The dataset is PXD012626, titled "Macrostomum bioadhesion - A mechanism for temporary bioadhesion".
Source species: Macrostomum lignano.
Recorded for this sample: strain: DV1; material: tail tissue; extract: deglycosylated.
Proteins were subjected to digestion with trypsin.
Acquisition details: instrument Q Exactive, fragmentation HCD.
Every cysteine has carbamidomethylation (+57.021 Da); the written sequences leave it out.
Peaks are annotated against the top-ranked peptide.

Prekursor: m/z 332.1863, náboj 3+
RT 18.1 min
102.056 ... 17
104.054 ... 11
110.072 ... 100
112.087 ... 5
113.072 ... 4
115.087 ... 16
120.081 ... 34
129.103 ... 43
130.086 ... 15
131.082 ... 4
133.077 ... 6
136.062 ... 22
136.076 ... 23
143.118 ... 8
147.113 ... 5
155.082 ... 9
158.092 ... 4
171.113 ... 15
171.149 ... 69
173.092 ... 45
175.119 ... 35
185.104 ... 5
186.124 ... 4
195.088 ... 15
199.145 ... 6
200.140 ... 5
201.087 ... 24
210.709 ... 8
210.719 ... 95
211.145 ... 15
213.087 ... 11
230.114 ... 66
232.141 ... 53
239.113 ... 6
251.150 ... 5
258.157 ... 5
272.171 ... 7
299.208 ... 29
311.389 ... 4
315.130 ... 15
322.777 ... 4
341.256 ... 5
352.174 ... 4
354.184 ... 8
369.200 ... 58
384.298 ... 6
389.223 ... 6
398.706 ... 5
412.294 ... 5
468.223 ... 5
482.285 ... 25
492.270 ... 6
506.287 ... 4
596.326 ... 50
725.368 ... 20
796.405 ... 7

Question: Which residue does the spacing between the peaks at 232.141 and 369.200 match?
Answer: It works out to 137.059, which fits histidine (H) (residue mass 137.059).

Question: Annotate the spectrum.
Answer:
mz,ion
102.056,immonium E
110.072,immonium H
112.087,immonium R-NH3
143.118,internal VA-CO
158.092,y1-NH3
171.113,internal VA
171.149,a2
173.092,internal AE-CO
175.119,y1
185.104,y3²⁺
195.088,internal HG
199.145,b2
201.087,internal AE
232.141,y2
251.150,internal LH
315.130,internal AEN
352.174,y3-NH3
354.184,y6-H2O²⁺
369.200,y3
398.706,y7²⁺
482.285,y4
596.326,y5
725.368,y6
796.405,y7

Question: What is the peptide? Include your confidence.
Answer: VVAENLHGR
How sure: 0.99
Competing matches: n/a

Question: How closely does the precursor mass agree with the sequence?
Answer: Computed m/z 332.1858, giving +1.5 ppm error.

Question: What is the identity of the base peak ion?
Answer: The ion immonium H accounts for m/z 110.072: the immonium ion of histidine.

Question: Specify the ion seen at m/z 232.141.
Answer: For m/z 232.141, the assignment is y2: the last 2 residues (GR), charge 1+.

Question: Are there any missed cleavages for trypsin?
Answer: Count: 0.